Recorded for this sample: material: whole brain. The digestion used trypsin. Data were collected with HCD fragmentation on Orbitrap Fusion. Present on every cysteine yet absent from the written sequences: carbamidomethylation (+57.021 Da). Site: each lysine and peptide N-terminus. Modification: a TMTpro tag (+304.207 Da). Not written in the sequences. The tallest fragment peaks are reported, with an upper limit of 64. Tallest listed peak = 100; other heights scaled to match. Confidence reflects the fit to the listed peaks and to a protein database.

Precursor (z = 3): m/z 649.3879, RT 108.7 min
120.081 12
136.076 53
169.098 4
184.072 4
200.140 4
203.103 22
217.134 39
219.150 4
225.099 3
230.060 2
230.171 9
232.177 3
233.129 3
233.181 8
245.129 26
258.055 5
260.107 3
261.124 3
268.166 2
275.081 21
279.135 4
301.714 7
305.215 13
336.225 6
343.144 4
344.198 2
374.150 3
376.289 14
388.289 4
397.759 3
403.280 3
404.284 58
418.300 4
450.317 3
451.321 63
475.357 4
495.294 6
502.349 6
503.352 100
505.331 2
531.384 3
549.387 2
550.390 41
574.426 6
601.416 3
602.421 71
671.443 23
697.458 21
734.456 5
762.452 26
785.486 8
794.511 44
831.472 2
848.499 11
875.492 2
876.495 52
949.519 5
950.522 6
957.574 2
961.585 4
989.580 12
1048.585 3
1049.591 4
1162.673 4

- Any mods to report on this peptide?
  Negative.

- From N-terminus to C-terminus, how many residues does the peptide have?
  Its length is 11 residues.

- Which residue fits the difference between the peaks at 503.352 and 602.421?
  The gap equals 99.069 and corresponds to valine (V), which has a residue mass of 99.068.

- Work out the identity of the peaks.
  451.321 y(1) +K | 550.390 y(2) +V | 697.458 y(3) +F | 794.511 y(4) +P | 397.759 y(4)^2 | 957.574 y(5) +Y | 404.284 b(1) +V | 503.352 b(2) +V | 602.421 b(3) +V | 762.452 b(4) +C | 876.495 b(5) +N | 989.580 b(6) +L | 376.289 a(1) | 475.357 a(2) | 574.426 a(3) | 734.456 a(4) | 848.499 a(5) | 961.585 a(6) | 217.134 PF-CO internal | 233.129 YP-CO internal | 245.129 PF internal | 260.107 VC internal | 261.124 YP internal | 275.081 CN internal | 344.198 PFV internal | 374.150 VCN internal | 120.081 Imm-F | 136.076 Imm-Y | 305.215 tag ion

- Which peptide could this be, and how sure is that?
  VVVCNLYPFVK
Probability correct: 99%
Competing matches: -